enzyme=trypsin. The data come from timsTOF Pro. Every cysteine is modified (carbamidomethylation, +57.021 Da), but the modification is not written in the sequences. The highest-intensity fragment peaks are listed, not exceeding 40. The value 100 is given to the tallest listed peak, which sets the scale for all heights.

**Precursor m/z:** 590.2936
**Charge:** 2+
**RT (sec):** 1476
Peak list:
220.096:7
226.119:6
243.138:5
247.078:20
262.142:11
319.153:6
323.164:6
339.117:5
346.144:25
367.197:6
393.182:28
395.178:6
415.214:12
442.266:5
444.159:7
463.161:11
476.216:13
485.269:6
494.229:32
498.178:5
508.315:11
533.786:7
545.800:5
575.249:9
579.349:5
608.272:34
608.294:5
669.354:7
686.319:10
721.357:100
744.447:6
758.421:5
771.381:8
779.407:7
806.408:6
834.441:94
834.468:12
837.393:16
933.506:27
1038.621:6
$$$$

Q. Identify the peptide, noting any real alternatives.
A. DMVLLNTMDK (0.99)

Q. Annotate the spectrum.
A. 262.142 y2; 393.182 y3; 494.229 y4; 608.272 y5; 721.357 y6; 834.441 y7; 933.506 y8; 247.078 b2; 346.144 b3; 476.216 y4-H2O; 442.266 internal LLNT